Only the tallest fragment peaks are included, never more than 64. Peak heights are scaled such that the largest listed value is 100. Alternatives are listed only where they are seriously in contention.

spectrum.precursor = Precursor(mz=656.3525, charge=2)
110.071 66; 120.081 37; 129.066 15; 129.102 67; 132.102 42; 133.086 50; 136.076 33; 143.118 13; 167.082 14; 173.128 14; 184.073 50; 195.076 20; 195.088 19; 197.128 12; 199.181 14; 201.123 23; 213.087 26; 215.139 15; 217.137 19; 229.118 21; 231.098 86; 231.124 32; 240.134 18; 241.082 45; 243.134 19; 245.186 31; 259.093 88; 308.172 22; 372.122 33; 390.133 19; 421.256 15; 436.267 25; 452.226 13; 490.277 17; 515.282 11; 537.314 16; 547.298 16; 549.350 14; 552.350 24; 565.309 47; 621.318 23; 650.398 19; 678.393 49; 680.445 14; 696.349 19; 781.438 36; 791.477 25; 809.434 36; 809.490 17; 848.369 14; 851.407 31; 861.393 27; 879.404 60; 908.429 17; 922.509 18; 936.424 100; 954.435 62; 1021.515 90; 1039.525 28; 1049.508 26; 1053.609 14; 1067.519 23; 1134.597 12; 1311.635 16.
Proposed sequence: EEMLEKHGIIL
How sure: 99%
Close rivals: none
Calculated mass: 1310.6904 Da; Bond coverage: 8 of 10; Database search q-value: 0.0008; Source protein: Leucine-rich repeat flightless-interacting protein 1 (LRRFIP1, Q32MZ4); Organism: Homo sapiens
Interpreted peaks: 132.102 = y1, 245.186 = y2, 552.350 = y5, 680.445 = y6, 809.490 = y7, 1053.609 = y9, 259.093 = b2, 390.133 = b3, 954.435 = b8, 1067.519 = b9, 791.477 = y7-H2O, 241.082 = b2-H2O, 372.122 = b3-H2O, 879.404 = b7-H2O, 936.424 = b8-H2O, 1049.508 = b9-H2O, 231.098 = a2, 1039.525 = a9, 308.172 = internal HGI, 421.256 = internal HGII, 436.267 = internal KHGI, 452.226 = internal EKHG, 110.071 = Imm-H

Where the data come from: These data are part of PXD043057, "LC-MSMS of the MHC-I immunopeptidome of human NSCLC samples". The sample under study is from Homo sapiens. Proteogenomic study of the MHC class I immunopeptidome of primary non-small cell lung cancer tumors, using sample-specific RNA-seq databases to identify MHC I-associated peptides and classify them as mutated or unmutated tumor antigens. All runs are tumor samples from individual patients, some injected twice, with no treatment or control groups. Conditions of this sample: material: lung tumor tissue; clinical group: non-small cell lung carcinoma; extract: MHC class I immunoprecipitation (W6/32), eluted peptides. Sample preparation did not include digestion with a protease. Source instrument: orbitrap.